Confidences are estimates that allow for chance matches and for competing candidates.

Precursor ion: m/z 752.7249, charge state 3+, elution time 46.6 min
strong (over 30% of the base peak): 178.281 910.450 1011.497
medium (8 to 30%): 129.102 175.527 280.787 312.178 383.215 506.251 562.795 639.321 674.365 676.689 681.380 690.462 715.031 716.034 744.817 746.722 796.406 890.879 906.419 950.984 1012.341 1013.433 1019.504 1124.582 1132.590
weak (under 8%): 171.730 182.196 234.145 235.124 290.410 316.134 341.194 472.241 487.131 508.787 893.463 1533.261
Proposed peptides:
1. LDKDTEGFLLLTNDGQLAHR (confidence 99%)
PTMs: none
Elemental formula: C98H158N28O33
Theoretical neutral mass: 2255.1546 Da
Error: -0.8 ppm
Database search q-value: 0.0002
From protein: Uncharacterized RNA pseudouridine synthase YtzG (ytzG, O32068)
Location: 102-121
Taxon: Bacillus subtilis
Residues whose order the peaks leave open: K3-D4, T5-F8, G15-L17, H19-R20
Peak identities: {"y9": 1011.497, "y8": 910.450, "precursor-H2O+++": 746.722, "y18+++": 676.689, "y6": 681.380, "b8": 906.419, "y7": 796.406, "b9": 1019.504, "b10": 1132.590, "y10": 1124.582, "y3": 383.215, "y10++": 562.795, "y19+++": 715.031, "y9++": 506.251, "y2": 312.178, "b4": 472.241, "y6++": 341.194}

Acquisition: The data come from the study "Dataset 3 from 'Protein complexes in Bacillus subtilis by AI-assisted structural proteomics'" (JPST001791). organism=Bacillus subtilis subsp. subtilis str. 168. Experimental condition: strain: 168; material: cells, soluble proteome; treatment: in-cell crosslinking with DSSO; extract: crosslinked peptides enriched by cation exchange and size exclusion chromatography. The sample was digested using trypsin. The measurements were made on Orbitrap Fusion Lumos.